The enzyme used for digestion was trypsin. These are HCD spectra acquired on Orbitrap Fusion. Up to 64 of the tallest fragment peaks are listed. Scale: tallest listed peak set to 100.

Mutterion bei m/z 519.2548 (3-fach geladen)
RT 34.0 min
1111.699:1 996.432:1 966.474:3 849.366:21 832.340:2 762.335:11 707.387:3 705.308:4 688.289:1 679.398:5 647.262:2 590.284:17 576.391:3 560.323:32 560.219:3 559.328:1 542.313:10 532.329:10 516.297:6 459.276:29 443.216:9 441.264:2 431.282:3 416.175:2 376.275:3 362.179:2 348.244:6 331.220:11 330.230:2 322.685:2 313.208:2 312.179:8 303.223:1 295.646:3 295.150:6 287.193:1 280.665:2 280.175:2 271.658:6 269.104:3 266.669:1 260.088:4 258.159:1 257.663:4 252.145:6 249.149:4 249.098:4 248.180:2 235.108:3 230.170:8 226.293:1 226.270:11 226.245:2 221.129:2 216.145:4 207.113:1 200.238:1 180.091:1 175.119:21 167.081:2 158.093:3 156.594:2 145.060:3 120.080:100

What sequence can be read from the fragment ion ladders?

The precursor at m/z 519.2548 with charge 3+ has a neutral mass of 1554.743 Da.

y ladder, read from the C-terminal end, beginning with water plus a proton (19.018):
y1 175.119: +156.101 = R
y2 312.179: +137.060 = H
y3 443.216: +131.037 = M
y4 590.284: +147.068 = F
y5 705.308: +115.024 = D
y6 762.335: +57.027 = G
y7 849.366: +87.031 = S
y8 996.432: +147.066 = F
MH+ minus the last y ion: 559.32 = a gap, left open

From the N-terminus, the b series, with one proton (1.007) as its origin:
b1 331.220: +330.213 = T with the terminal +229.16
b2 459.276: +128.056 = Q
b3 560.323: +101.047 = T
b4 707.387: +147.064 = F
b ion 966.474: +259.087 = a gap, perhaps C(+57.02) + V, or M + Q

The peptide assignment is [TMT6plex]-TQTFSGDFMHR, for which the calculated mass is 1554.745 Da.

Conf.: firm, 99%
Identified fragments: y1 = 175.119, y2 = 312.179, y2 2+ = 156.594, y3 = 443.216, y4 = 590.284, y4 2+ = 295.646, y5 = 705.308, y6 = 762.335, y7 = 849.366, y8 = 996.432, b1 = 331.220, b2 = 459.276, b3 = 560.323, b4 = 707.387, b7 = 966.474, y1-NH3 = 158.093, y2-NH3 = 295.150, y5-NH3 = 688.289, y7-NH3 = 832.340, y7-H2O 2+ = 416.175, b2-H2O = 441.264, b3-H2O = 542.313, a1 = 303.223, a2 = 431.282, a3 = 532.329, a4 = 679.398, int(SG) = 145.060, int(FS-CO) = 207.113, int(FS) = 235.108, int(SGD) = 260.088, int(MH) = 269.104, imm F = 120.080, whole tag = 230.170